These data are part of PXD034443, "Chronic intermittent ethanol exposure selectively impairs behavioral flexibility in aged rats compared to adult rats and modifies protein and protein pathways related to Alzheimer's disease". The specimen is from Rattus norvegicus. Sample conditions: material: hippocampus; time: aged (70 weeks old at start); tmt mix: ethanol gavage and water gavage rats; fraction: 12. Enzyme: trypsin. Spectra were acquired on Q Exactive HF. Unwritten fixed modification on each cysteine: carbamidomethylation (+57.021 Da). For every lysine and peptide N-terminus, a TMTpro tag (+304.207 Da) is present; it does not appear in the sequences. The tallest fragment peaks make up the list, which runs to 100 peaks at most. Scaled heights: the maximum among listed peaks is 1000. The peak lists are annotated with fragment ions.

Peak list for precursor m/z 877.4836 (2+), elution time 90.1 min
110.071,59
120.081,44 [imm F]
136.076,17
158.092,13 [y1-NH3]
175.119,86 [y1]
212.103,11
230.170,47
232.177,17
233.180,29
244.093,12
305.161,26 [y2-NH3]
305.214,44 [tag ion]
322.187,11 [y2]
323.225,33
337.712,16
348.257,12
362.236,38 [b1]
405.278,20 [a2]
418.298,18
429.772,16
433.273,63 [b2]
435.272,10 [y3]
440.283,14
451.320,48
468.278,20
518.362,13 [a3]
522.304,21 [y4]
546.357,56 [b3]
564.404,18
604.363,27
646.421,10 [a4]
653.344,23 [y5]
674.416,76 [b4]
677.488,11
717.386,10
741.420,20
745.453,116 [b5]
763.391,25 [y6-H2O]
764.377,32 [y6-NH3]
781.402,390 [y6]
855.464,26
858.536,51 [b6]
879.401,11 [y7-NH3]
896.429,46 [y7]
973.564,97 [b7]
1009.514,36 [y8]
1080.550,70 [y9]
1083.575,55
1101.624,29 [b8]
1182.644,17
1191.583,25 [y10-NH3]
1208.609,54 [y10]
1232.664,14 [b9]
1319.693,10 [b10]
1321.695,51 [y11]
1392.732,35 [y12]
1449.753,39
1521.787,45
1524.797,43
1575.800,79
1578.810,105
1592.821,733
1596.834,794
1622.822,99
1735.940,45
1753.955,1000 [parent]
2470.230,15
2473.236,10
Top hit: GALQAIDQMSLFR, almost certain
Mods: only the fixed ones
Formula: C71[13C]7H129N19[15N]2O22S
Calculated monoisotopic mass: 1752.9517 Da
Precursor mass error: +0.5 ppm
Matched intensity: 51%
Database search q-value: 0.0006
Protein: 2-hydroxyacyl-CoA lyase 2 (Ilvbl, A6K931)
Organism: Rattus norvegicus
Residues the ladder does not order: none